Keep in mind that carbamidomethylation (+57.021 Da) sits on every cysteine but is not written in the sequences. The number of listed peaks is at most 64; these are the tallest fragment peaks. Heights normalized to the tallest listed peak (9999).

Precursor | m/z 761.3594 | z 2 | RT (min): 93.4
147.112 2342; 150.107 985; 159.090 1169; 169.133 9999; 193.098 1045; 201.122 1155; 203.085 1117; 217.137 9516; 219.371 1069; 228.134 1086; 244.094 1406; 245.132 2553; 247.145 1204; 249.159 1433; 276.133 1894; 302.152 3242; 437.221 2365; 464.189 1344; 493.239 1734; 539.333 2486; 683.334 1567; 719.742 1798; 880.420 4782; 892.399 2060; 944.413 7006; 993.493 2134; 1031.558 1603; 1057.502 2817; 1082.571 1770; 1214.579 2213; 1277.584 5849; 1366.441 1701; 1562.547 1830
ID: LMGYINM(+15.99)TFNSSK
Posterior probability: 99%
Close rivals: none
Modified residues: oxidation on M7
Monoisotopic mass: 1520.7003 Da
Matched intensity: 50%
Bonds covered: 6 of 12
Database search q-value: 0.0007
From protein: Uncharacterized protein (Bd2212, Q6ML11)
Location: 724-736
Protein's organism: Bdellovibrio bacteriovorus
Identified fragments: 147.112 y_1, 217.137 a_2, 228.134 int. IN, 245.132 b_2, 302.152 b_3, 683.334 y_6, 880.420 y_8-CH4SO, 944.413 y_8, 993.493 y_9-CH4SO, 1057.502 y_9, 1277.584 y_11

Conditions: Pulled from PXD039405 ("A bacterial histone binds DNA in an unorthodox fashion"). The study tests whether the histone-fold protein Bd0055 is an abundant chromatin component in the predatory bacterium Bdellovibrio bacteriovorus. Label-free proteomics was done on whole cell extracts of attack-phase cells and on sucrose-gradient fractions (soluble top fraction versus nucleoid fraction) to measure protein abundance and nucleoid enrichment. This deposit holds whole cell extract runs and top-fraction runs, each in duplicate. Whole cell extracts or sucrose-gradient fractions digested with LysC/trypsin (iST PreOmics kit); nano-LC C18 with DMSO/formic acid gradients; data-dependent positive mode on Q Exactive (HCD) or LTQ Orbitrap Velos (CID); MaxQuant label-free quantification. Recorded for this sample: organism: Bdellovibrio bacteriovorus; material: cells; extract: whole cell extract; method: Q Exactive, HCD, 120 min gradient. Digest: trypsin. Fragmented using HCD.